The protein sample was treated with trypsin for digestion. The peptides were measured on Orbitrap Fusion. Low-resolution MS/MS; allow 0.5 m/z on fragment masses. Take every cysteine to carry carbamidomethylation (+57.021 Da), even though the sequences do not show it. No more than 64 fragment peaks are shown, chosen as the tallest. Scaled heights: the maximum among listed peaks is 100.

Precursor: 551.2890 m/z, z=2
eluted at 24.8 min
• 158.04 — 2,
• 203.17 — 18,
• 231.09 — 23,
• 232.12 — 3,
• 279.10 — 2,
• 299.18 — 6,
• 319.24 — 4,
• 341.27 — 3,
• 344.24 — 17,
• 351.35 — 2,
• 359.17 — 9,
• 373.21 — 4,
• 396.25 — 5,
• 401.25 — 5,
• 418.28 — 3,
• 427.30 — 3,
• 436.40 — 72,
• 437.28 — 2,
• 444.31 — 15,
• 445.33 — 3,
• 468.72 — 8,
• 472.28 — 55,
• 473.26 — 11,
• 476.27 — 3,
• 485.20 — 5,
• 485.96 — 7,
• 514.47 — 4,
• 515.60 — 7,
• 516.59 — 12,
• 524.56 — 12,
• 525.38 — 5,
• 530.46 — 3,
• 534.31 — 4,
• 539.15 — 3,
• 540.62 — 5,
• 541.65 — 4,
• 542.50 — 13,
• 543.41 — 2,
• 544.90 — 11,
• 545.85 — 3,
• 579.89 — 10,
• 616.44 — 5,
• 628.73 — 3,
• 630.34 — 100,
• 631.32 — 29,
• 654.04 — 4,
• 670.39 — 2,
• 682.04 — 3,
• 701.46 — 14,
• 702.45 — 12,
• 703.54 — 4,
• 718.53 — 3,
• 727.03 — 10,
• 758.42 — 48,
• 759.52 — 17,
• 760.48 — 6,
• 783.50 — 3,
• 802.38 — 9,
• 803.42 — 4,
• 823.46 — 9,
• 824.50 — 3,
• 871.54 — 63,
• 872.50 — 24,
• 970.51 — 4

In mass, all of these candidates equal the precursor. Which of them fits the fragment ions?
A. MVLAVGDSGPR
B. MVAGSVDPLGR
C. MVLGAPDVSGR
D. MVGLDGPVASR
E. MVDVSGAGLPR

The answer is C, MVLGAPDVSGR. b and y ion matches: 8 for A, 9 for B, 15 for C, 10 for D and 6 for E.

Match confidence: 0.99
Marked peaks: 158.04 = y1-NH3 | 203.17 = a2 | 231.09 = b2 | 319.24 = y3 | 344.24 = b3 | 351.35 = y7++ | 373.21 = a4 | 418.28 = y4 | 436.40 = y9++ | 444.31 = a5 | 472.28 = b5 | 473.26 = b5 isotope | 542.50 = parent-H2O++ | 630.34 = y6 | 631.32 = y6 isotope | 701.46 = y7 | 758.42 = y8 | 759.52 = y8 isotope | 783.50 = b8 | 871.54 = y9 | 872.50 = y9 isotope | 970.51 = y10